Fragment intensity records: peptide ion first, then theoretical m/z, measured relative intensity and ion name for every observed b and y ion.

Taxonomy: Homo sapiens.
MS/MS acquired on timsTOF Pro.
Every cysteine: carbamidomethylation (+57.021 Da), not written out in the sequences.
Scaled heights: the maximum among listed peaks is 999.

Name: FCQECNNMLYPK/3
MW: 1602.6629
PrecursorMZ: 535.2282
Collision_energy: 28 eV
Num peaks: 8
244.166 860 y2
308.106 663 b2
407.229 811 y3
520.313 544 y4
565.208 999 b4
651.353 613 y5
725.238 356 b5
765.396 524 y6

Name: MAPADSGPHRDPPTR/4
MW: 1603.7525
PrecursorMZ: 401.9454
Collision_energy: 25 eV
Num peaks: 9
371.175 515 b4
439.733 531 y7(2+)
470.272 999 y4
486.202 47 b5
516.770 583 y9(2+)
560.286 862 y10(2+)
568.251 131 b11(2+)
617.800 379 y11(2+)
653.318 558 y12(2+)

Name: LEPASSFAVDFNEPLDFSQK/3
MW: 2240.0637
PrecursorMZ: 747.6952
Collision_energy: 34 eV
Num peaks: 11
243.134 808 b2
362.203 400 y3
509.272 704 y4
624.299 660 y5
719.846 547 y12(2+)
732.356 686 b7
755.365 999 y13(2+)
803.393 643 b8
834.436 878 y7
902.462 339 b9
963.478 643 y8

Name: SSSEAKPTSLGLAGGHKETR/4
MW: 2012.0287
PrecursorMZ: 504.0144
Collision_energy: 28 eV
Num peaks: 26
267.156 328 y4(2+)
276.167 507 y2
335.685 82 y5(2+)
392.707 350 y7(2+)
405.209 276 y3
428.225 716 y8(2+)
484.767 470 y9(2+)
513.278 649 y10(2+)
533.304 515 y4
569.820 597 y11(2+)
590.278 708 b6
613.336 567 y12(2+)
615.322 216 b13(2+)
663.860 783 y13(2+)
670.363 723 y5
687.331 999 b7
712.386 492 y14(2+)
727.385 716 y6
784.406 477 y7
788.378 298 b8
855.443 350 y8
869.442 485 b18(2+)
875.411 373 b9
968.527 410 y9
1025.549 440 y10
1138.633 239 y11

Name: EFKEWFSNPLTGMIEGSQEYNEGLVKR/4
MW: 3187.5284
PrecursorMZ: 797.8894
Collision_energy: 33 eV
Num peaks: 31
303.214 483 y2
402.282 500 y3
405.213 483 b3
534.256 411 b4
534.743 741 b8(2+)
572.388 725 y5
583.269 749 b9(2+)
639.811 862 b10(2+)
661.839 556 y11(2+)
690.335 846 b11(2+)
690.349 999 y12(2+)
701.430 282 y6
720.335 443 b5
754.871 459 y13(2+)
811.413 169 y14(2+)
815.473 161 y7
867.404 354 b6
876.933 556 y15(2+)
905.429 902 b15(2+)
905.444 508 y16(2+)
954.436 379 b7
955.967 701 y17(2+)
978.537 725 y8
1061.036 701 y19(2+)
1068.479 669 b8
1107.579 210 y9
1118.057 540 y20(2+)
1161.573 500 y21(2+)
1187.538 177 b20(2+)
1235.638 588 y10
1379.691 306 y12

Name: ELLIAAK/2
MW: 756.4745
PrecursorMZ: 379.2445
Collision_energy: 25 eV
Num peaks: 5
218.150 684 y2
289.187 999 y3
402.271 979 y4
515.355 780 y5
628.439 732 y6